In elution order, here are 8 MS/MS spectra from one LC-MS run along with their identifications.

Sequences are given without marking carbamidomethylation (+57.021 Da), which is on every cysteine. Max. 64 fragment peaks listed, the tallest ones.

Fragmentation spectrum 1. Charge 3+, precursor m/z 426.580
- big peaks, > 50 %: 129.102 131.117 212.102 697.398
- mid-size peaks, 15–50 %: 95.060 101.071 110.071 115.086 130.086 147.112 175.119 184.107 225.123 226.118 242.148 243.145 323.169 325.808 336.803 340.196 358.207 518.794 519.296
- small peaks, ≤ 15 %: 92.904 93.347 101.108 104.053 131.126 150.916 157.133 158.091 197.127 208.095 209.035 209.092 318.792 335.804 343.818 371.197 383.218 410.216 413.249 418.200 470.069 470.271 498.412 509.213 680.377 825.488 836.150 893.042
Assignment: LQPNKPNKPNK
Confidence in the match: very strong
Intensity explained: 44%
Bonds covered: 6 of 10
Annotated peaks: 129.102 -> y1-H2O | 697.398 -> y6 | 358.207 -> y3 | 130.086 -> y1-NH3 | 147.112 -> y1 | 519.296 -> y9^2 isotope | 518.794 -> y9^2 | 225.123 -> b2-NH3 | 242.148 -> b2 | 101.071 -> Imm-Q | 340.196 -> y3-H2O | 243.145 -> y2-H2O | 825.488 -> y7 | 413.249 -> y7^2 | 470.271 -> y8^2 | 680.377 -> y6-NH3 | 101.108 -> Imm-K

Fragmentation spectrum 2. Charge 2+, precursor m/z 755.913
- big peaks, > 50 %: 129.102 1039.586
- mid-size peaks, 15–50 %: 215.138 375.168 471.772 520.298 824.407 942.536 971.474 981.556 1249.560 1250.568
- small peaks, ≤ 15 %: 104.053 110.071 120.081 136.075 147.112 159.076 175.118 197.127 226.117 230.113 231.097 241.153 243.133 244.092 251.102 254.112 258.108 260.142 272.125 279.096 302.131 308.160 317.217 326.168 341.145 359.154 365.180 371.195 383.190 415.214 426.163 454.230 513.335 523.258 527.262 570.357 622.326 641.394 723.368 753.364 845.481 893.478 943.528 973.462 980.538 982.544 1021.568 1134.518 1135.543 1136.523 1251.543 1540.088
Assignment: ELTGAPPGFAGPVGLK
Confidence in the match: very strong
Intensity explained: 49%
Bonds covered: 10 of 15
Annotated peaks: 129.102 -> y1-H2O | 1039.586 -> y11 | 520.298 -> y11^2 | 942.536 -> y10 | 471.772 -> y10^2 | 215.138 -> a2 | 230.113 -> int(TGA) | 845.481 -> y9 | 570.357 -> y6 | 383.190 -> b4-H2O | 243.133 -> b2 | 147.112 -> y1 | 120.081 -> Imm-F | 317.217 -> y3 | 226.117 -> int(GAP) | 641.394 -> y7 | 513.335 -> y5 | 326.168 -> b3-H2O | 454.230 -> b5-H2O | 723.368 -> b8 | 527.262 -> int(PPGFAG)
Probably co-isolated: MKDYFAMVYANR/2 at m/z 754.85, with 175.118 -> y1 | 260.142 -> b2 | 375.168 -> b3 | 523.258 -> y4 | 622.326 -> y5 | 753.364 -> y6 | 824.407 -> y7 | 971.474 -> y8 | 1249.560 -> y10

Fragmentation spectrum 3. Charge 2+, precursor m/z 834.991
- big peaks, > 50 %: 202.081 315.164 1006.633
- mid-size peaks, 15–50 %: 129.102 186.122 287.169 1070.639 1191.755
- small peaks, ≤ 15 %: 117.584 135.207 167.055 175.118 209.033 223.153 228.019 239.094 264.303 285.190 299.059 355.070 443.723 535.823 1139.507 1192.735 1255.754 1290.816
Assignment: SNIVGKPLALM(ox)LLQR
Confidence in the match: strong
Intensity explained: 79%
Bonds covered: 5 of 14
Annotated peaks: 202.081 -> b2 | 1006.633 -> y9-CH4SO | 315.164 -> b3 | 1070.639 -> y9 | 186.122 -> int(GK) | 1191.755 -> y11-CH4SO | 287.169 -> a3 | 175.118 -> y1 | 285.190 -> int(VGK) | 1290.816 -> y12-CH4SO | 1255.754 -> y11 | 535.823 -> y9^2

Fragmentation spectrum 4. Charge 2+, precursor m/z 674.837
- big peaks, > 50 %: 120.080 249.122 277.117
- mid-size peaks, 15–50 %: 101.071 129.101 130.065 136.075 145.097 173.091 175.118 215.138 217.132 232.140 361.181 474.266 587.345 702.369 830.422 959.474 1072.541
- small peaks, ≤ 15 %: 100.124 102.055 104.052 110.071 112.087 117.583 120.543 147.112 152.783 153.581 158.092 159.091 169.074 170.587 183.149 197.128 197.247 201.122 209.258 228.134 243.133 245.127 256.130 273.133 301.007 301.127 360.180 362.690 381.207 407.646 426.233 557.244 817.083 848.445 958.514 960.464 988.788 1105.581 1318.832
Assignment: FEIEQDLIEGR
Confidence in the match: very strong
Intensity explained: 53%
Bonds covered: 9 of 10
Annotated peaks: 120.080 -> Imm-F | 277.117 -> b2 | 249.122 -> a2 | 175.118 -> y1 | 959.474 -> y8 | 830.422 -> y7 | 587.345 -> y5 | 232.140 -> y2 | 215.138 -> int(EI-CO) | 101.071 -> Imm-Q | 361.181 -> y3 | 702.369 -> y6 | 474.266 -> y4 | 243.133 -> int(EI) | 158.092 -> y1-NH3 | 102.055 -> Imm-E | 112.087 -> Imm-R-NH3

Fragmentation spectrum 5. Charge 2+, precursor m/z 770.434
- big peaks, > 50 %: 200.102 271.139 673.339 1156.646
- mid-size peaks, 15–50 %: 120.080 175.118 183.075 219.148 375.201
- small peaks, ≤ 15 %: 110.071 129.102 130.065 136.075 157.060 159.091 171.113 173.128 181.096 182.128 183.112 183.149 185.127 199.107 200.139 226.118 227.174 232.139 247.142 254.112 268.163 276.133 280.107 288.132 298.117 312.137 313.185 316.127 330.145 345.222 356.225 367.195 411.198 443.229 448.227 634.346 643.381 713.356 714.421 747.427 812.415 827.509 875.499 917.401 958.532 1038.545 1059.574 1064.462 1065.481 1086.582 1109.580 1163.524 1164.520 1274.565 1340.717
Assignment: AQALPTMIAAQVIGR
Confidence in the match: very strong
Intensity explained: 53%
Bonds covered: 9 of 14
Annotated peaks: 271.139 -> b3 | 1156.646 -> y11 | 200.102 -> b2 | 175.118 -> y1 | 183.075 -> b2-NH3 | 714.421 -> y7 | 827.509 -> y8 | 254.112 -> b3-NH3 | 330.145 -> int(PTM) | 185.127 -> int(AL) | 232.139 -> y2 | 643.381 -> y6 | 313.185 -> int(QAL) | 199.107 -> int(PT) | 367.195 -> b4-NH3 | 312.137 -> int(PTM-H2O) | 181.096 -> int(PT-H2O) | 171.113 -> int(IG) | 713.356 -> b7 | 345.222 -> y3 | 443.229 -> int(LPTM)

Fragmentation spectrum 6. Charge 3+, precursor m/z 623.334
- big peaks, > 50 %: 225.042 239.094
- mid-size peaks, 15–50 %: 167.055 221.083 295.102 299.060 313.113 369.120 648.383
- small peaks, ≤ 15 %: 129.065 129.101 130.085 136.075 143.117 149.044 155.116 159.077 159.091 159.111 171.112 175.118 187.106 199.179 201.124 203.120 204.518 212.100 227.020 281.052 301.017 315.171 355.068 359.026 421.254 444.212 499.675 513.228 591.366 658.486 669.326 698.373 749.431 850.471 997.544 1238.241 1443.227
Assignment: VSDQTVGLAFTTGGIFVR
Confidence in the match: strong
Intensity explained: 15%
Bonds covered: 8 of 17
Annotated peaks: 648.383 -> y6 | 175.118 -> y1 | 749.431 -> y7 | 187.106 -> b2 | 850.471 -> y8 | 513.228 -> b5-H2O | 591.366 -> y5 | 997.544 -> y9 | 421.254 -> y3 | 159.111 -> a2 | 669.326 -> b7-H2O

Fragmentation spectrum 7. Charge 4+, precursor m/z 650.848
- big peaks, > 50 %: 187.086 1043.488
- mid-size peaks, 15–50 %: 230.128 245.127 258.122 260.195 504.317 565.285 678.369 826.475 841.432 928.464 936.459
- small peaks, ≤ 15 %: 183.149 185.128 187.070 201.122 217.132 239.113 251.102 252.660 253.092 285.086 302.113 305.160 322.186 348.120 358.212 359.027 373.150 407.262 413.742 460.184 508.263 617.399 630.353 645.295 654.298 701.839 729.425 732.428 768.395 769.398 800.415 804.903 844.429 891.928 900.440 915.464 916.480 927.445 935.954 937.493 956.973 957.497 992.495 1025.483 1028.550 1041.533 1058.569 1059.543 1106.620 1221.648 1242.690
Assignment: LAQDRPSLFITHNGLGFDLPFIK selected as M+1
Confidence in the match: strong
Intensity explained: 16%
Bonds covered: 10 of 22
Annotated peaks: 504.317 -> y4 | 260.195 -> y2 | 185.128 -> b2 | 617.399 -> y5 | 1106.620 -> y10 | 1028.550 -> b9 | 732.428 -> y6 | 407.262 -> y3 | 769.398 -> b7 isotope | 768.395 -> b7 | 252.660 -> y4^2 | 1242.690 -> b11
Probably co-isolated: AWDSYLGWFR/2 at m/z 650.81, with 258.122 -> b2 | 322.186 -> y2 | 373.150 -> b3 | 460.184 -> b4 | 508.263 -> y3 | 565.285 -> y4 | 678.369 -> y5 | 841.432 -> y6 | 928.464 -> y7 | 1043.488 -> y8

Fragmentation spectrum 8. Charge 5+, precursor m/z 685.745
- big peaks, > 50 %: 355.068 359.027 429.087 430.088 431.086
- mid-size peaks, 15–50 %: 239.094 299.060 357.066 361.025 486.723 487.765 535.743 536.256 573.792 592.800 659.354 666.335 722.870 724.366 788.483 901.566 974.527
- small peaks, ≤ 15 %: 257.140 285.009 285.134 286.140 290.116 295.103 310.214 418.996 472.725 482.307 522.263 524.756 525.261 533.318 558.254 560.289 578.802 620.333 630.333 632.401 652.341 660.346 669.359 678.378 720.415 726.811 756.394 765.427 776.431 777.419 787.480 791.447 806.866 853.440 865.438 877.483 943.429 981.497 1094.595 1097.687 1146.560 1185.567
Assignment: HFQDLGHHVIFLIGDFTGMIGDPTGVSETRK
Confidence in the match: strong
Intensity explained: 29%
Bonds covered: 14 of 30
Annotated peaks: 974.527 -> y9 | 666.335 -> b11^2 | 592.800 -> b10^2 | 487.765 -> y9^2 | 536.256 -> b9^2 | 722.870 -> b12^2 | 486.723 -> b8^2 | 573.792 -> y11^2 | 724.366 -> y14^2 | 630.333 -> y12^2 | 286.140 -> int(DLG) | 620.333 -> y5 | 865.438 -> b15^2 | 1146.560 -> y11 | 776.431 -> y7 | 257.140 -> a2 | 877.483 -> y8 | 285.134 -> b2 | 290.116 -> int(TGM)

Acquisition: Derived from Nitrospira moscoviensis. Sample details: run type: fraction series; strain: M-1; genome: NZ_CP011801.1; material: cells; medium: NOB mineral salts medium with nitrite; setting: membrane bioreactor, steady state; extract: soluble protein fraction, high pH reversed-phase fractionated; fraction: high pH fraction 8. Enzymatic digestion was performed using trypsin. Measured on Q Exactive.